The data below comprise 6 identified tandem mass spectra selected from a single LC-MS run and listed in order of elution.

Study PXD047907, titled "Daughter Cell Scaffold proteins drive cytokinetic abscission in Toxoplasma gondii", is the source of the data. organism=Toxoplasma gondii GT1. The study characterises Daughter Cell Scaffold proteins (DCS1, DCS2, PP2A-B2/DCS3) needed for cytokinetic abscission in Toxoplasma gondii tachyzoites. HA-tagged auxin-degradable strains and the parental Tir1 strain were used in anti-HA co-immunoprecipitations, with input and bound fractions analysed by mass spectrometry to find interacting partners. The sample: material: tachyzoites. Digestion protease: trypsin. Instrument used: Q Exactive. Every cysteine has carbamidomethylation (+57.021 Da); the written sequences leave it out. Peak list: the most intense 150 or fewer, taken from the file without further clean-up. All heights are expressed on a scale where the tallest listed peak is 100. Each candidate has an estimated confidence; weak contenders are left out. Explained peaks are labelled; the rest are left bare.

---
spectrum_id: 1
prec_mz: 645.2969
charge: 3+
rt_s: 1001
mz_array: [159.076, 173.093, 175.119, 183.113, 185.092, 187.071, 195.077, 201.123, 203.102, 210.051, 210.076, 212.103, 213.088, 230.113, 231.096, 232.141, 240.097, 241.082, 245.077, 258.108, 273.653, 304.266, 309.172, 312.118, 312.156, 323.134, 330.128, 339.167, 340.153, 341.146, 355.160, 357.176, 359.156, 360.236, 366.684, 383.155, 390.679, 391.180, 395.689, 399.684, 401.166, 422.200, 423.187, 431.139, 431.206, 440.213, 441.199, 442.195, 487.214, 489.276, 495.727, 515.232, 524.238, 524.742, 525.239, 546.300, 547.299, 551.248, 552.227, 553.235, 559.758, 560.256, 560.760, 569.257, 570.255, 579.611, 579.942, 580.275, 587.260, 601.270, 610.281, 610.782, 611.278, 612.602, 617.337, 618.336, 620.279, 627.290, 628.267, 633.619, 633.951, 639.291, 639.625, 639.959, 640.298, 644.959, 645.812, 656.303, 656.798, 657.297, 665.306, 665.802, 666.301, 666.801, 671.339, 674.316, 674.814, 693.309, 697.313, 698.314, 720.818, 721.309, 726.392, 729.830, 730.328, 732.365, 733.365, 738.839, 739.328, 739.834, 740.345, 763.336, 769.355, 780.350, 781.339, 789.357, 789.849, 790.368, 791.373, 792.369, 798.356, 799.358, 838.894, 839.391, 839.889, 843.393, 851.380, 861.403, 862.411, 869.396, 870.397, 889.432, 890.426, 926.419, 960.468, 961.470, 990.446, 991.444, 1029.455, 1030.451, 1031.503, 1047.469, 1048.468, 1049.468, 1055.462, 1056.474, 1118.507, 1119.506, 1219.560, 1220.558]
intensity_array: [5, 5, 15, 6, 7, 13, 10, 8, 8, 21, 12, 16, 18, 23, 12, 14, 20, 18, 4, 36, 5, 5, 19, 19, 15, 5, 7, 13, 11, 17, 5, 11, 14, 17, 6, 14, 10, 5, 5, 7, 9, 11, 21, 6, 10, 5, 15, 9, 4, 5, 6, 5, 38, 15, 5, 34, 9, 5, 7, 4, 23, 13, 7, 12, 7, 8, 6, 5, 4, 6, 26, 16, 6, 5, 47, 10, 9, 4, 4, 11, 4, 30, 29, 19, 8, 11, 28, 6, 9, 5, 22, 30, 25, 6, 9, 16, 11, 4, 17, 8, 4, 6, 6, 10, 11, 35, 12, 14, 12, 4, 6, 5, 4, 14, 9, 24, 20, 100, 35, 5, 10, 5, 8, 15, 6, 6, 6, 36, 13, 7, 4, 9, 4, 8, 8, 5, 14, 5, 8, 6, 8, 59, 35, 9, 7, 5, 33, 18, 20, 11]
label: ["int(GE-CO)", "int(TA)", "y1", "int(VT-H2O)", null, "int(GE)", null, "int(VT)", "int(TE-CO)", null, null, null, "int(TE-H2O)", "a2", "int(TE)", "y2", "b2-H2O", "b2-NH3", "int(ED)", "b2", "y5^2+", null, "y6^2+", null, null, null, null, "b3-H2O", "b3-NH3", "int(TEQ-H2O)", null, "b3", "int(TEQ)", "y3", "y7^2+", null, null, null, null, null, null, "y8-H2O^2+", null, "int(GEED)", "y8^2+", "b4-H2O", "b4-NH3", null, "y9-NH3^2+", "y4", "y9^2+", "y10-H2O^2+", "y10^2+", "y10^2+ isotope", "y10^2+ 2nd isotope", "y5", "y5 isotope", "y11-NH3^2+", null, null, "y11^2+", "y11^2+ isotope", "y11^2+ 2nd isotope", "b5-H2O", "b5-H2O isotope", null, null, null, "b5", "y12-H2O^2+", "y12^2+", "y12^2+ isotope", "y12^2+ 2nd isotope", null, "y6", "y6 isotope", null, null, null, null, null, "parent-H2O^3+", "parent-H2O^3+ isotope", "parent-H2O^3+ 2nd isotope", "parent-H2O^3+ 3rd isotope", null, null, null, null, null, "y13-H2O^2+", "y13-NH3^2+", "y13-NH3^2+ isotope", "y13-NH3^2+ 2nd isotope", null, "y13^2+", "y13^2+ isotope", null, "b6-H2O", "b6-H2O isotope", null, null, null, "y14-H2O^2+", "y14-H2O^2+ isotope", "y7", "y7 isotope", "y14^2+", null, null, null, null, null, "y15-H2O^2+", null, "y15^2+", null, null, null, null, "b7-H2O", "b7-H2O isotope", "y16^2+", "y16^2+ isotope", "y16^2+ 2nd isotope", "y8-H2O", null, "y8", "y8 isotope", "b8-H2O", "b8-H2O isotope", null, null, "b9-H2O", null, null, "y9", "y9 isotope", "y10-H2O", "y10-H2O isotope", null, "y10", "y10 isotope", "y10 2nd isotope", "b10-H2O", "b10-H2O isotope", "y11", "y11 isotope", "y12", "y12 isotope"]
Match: QEVTEQTAGEEDAGEKGR
Probability: 0.99

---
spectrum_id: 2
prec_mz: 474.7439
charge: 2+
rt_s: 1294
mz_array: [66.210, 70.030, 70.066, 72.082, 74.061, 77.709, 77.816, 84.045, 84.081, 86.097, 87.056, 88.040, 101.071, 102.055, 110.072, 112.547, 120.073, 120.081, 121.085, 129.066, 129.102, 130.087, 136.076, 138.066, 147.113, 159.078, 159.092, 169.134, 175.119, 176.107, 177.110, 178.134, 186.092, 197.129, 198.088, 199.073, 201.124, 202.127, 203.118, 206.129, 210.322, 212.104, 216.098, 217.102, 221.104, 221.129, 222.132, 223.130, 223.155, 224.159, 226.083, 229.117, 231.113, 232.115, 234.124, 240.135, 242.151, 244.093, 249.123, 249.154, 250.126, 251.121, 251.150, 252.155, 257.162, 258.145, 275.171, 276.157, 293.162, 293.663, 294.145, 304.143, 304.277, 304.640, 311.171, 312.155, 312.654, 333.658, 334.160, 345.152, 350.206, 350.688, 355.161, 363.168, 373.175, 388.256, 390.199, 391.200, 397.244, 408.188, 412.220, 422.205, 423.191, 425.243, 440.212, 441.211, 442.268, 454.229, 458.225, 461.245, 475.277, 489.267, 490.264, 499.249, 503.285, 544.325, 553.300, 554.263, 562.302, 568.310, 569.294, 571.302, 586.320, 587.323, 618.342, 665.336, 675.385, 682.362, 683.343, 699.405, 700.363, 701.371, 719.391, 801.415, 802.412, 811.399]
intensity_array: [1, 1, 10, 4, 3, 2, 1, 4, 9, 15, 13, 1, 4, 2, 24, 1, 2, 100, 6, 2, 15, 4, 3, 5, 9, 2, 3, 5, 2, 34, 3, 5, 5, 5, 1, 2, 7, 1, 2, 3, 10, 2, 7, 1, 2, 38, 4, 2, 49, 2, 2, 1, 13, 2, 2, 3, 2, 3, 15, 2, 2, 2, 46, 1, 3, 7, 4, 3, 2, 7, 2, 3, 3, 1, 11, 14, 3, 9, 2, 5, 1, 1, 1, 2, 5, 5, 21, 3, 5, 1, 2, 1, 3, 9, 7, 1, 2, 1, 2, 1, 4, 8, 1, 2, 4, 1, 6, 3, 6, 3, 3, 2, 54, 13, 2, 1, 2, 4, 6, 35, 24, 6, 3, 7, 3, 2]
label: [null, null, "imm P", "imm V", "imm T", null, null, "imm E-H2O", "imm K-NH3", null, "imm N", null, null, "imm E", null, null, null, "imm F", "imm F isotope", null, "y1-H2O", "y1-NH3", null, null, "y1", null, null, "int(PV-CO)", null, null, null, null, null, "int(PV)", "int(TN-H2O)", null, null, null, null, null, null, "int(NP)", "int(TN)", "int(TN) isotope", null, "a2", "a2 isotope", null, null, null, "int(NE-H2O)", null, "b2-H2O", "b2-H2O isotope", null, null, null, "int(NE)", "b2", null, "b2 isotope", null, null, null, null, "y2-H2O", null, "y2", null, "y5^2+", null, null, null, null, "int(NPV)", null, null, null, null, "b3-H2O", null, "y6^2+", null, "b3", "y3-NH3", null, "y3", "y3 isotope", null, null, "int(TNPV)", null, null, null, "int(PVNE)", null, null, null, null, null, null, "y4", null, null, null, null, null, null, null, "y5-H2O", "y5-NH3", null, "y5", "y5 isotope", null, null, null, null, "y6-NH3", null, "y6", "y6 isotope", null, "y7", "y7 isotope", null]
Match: FTNPVNEK
Probability: 0.99
Another precursor seems to contribute: HLPVDIQK [z=2] - b2 251.150, y2 275.171, y3 388.256, y4 503.285, b5 562.302, b6 675.385, y6 699.405

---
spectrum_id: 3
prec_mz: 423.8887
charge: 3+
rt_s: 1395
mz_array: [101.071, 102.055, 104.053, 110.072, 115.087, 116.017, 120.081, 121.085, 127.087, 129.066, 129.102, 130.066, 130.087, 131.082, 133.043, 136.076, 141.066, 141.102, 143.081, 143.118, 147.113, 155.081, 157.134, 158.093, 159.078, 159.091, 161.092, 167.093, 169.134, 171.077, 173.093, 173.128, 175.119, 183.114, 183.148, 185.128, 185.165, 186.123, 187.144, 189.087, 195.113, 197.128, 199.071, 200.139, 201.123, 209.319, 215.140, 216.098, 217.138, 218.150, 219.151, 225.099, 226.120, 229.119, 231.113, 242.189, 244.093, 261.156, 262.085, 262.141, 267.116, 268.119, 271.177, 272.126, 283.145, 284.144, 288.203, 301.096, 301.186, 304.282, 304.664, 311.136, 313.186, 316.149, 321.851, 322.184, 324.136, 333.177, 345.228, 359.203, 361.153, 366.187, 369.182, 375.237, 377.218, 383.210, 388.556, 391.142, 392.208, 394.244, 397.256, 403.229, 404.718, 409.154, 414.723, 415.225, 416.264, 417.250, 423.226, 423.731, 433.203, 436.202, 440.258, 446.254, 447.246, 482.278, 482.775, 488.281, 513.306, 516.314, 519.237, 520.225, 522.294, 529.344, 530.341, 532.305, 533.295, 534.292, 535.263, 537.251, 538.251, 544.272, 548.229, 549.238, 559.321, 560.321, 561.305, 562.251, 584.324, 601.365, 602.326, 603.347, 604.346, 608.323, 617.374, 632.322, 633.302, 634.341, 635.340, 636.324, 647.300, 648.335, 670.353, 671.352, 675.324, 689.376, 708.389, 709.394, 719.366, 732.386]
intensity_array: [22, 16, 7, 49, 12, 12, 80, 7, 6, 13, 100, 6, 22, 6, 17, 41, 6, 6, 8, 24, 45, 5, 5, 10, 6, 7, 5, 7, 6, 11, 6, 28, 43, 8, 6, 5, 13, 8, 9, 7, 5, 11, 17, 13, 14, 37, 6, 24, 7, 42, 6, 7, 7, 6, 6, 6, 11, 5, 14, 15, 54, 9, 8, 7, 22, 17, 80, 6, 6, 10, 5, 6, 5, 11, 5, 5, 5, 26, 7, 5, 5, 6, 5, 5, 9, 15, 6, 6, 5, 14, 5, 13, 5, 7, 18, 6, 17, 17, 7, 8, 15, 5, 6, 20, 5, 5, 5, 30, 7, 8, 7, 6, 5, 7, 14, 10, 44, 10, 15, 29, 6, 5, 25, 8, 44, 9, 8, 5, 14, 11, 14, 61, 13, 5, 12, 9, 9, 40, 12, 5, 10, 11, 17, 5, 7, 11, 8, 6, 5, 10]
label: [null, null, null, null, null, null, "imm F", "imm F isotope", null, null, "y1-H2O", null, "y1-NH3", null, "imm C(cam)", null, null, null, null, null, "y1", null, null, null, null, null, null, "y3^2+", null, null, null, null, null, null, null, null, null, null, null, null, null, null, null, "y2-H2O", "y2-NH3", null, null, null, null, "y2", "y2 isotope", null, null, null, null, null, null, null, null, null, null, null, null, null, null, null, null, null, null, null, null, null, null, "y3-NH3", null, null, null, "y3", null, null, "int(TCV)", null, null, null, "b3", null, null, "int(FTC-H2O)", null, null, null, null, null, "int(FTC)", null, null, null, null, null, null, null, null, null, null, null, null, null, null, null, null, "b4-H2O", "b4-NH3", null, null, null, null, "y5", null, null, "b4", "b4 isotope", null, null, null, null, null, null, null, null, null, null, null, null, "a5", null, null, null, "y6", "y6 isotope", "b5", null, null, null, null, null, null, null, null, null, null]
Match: KFTCVTSLDAK
Probability: 0.99

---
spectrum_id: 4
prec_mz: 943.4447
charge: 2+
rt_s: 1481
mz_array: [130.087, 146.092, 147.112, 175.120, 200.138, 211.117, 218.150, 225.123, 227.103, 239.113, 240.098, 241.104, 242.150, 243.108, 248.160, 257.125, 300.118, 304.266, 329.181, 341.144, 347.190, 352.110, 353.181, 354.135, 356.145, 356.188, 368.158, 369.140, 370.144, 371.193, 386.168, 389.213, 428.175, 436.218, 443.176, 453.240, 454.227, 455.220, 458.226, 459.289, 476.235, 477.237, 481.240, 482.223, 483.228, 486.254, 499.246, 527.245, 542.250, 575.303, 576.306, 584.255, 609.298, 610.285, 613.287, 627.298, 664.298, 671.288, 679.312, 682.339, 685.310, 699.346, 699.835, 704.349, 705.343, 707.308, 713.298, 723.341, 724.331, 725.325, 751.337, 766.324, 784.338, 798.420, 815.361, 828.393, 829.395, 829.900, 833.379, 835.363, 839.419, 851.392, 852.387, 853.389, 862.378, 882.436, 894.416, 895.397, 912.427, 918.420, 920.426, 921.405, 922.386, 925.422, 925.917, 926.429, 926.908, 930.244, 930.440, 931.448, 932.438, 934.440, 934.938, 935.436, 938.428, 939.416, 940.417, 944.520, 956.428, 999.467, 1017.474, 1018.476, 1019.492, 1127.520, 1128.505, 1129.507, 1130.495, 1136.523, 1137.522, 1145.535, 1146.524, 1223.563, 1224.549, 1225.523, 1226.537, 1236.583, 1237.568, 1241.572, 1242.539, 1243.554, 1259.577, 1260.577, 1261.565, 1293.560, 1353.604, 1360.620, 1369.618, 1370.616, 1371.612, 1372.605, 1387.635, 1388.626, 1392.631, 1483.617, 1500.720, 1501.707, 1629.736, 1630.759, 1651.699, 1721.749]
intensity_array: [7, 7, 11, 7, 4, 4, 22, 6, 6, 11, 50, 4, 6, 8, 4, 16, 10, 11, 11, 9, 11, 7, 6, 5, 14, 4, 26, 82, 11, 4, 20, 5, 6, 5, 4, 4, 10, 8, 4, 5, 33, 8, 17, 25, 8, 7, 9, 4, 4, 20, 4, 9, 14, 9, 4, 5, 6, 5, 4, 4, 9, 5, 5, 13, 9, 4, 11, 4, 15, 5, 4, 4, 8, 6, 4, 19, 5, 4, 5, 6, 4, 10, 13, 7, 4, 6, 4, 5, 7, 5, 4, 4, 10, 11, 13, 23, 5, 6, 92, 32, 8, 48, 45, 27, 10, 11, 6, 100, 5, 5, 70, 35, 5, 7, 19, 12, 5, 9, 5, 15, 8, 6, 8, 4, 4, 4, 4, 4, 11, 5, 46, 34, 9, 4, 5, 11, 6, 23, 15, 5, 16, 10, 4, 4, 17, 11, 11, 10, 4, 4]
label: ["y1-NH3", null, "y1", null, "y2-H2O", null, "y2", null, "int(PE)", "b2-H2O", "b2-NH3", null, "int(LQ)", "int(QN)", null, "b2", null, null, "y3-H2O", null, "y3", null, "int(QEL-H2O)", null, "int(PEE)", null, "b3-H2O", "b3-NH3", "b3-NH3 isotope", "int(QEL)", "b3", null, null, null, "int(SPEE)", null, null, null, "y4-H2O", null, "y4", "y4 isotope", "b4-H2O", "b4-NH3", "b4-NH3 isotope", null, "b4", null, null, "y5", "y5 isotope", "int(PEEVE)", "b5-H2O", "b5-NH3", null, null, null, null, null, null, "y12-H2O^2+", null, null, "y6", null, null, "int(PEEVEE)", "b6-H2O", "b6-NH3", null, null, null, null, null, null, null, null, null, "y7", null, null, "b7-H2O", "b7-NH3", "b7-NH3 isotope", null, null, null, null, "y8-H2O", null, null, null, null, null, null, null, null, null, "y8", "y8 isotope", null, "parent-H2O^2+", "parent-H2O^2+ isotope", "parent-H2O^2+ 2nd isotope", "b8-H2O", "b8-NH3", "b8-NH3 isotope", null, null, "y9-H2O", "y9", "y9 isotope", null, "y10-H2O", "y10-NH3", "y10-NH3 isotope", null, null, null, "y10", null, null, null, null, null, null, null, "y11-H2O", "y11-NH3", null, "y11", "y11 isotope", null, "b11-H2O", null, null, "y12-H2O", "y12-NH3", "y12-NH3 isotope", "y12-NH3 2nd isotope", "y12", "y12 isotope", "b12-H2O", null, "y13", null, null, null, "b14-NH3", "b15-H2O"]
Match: QQELQNQSPEEVEEAK
Probability: 0.99

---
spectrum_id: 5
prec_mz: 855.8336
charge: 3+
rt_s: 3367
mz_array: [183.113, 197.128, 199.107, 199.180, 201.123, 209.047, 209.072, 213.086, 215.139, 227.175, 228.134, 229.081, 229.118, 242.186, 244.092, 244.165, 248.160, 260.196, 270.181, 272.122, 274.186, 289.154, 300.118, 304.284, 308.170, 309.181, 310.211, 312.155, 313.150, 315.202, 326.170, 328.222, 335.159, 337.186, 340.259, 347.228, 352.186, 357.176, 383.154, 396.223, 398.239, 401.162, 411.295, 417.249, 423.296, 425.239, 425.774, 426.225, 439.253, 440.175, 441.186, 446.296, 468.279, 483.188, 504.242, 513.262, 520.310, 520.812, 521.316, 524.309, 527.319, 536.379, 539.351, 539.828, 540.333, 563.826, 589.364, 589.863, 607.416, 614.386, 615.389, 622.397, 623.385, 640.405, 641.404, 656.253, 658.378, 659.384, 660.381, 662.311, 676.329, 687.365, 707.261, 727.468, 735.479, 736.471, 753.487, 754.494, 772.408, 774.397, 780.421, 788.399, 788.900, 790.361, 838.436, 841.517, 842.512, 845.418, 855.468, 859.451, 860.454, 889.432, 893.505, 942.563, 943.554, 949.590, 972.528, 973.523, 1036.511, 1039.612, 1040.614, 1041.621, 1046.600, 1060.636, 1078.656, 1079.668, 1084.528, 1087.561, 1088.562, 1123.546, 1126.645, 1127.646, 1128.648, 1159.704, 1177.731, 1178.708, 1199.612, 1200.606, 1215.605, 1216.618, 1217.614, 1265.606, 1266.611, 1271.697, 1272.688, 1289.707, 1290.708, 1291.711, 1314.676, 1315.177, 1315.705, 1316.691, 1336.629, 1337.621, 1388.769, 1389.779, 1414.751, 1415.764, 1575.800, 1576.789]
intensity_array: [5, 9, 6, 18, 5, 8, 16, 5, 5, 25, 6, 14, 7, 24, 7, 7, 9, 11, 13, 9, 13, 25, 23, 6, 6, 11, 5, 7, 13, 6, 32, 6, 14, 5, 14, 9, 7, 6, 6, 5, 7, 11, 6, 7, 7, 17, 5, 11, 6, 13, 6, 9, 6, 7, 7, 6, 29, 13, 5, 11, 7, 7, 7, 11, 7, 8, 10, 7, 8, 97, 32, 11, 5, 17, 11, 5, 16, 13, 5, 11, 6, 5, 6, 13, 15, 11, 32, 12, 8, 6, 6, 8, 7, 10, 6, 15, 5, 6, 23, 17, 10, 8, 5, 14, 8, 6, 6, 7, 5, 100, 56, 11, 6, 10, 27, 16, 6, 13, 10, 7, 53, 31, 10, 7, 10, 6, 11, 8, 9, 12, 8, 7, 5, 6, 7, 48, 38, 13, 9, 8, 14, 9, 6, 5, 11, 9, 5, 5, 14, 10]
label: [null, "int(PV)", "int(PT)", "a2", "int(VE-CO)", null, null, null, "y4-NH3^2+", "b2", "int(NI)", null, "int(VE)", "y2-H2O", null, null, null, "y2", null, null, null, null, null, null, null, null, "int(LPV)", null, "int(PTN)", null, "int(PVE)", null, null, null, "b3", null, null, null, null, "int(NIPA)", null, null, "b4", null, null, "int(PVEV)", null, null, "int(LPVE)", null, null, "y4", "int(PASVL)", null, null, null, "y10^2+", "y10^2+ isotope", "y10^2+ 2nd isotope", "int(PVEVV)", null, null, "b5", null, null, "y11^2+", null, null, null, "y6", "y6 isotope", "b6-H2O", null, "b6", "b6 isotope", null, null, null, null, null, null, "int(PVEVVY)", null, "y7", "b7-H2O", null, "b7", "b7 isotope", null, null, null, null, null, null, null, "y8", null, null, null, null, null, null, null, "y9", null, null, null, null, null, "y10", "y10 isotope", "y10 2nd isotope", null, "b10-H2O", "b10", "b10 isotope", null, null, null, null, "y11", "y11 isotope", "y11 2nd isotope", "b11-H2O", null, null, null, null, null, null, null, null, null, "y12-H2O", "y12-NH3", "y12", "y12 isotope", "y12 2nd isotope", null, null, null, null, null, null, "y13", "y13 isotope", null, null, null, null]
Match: LLLAQTLPVEVVYSPTNIPASVLK
Probability: 0.99

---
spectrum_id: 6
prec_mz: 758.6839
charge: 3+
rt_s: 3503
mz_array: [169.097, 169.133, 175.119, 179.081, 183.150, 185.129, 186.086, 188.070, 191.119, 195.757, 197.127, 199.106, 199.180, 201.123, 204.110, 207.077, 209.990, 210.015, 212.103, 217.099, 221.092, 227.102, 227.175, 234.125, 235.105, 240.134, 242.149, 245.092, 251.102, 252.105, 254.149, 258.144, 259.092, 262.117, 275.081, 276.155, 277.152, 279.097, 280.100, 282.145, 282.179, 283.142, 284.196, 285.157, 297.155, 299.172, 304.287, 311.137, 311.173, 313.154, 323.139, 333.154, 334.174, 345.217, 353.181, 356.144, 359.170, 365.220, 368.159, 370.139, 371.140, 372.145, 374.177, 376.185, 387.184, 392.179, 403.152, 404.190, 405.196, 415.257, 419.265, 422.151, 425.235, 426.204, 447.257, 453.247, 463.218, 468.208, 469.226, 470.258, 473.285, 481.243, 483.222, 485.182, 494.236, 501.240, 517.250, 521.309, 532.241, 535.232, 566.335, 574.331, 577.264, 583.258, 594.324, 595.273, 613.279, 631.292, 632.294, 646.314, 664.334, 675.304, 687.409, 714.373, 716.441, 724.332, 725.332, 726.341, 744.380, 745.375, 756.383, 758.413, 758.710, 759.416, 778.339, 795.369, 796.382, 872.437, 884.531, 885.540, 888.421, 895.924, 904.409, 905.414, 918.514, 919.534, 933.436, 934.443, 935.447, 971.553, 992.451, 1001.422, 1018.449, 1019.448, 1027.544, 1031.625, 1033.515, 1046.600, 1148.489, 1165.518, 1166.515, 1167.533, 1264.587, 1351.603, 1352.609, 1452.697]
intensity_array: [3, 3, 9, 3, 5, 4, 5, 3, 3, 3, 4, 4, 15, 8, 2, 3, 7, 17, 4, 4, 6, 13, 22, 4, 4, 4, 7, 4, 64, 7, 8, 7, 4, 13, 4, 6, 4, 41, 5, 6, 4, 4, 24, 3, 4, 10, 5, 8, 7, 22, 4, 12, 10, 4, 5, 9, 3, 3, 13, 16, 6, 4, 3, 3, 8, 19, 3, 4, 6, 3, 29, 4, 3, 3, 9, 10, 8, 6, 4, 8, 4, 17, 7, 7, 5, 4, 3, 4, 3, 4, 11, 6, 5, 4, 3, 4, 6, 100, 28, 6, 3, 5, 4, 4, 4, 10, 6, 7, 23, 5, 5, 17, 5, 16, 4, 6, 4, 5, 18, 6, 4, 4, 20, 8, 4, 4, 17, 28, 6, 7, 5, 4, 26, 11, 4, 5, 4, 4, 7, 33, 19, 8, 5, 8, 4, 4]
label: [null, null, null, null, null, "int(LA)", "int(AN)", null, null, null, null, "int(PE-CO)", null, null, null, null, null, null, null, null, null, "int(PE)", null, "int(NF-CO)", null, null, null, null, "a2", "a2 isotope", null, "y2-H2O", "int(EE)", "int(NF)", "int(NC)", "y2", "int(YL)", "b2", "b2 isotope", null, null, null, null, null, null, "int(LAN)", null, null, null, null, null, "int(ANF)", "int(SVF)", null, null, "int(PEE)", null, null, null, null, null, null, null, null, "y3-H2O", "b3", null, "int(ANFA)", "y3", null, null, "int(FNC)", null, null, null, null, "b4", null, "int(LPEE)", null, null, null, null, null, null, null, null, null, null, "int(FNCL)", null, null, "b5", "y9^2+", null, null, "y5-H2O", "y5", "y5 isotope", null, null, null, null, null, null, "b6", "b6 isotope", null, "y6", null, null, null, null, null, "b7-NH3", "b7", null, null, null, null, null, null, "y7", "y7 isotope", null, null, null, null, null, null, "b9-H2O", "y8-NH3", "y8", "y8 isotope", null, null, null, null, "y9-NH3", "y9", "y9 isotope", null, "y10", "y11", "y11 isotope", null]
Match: DYLANFAQSVFNCLPEEEK
Probability: 0.99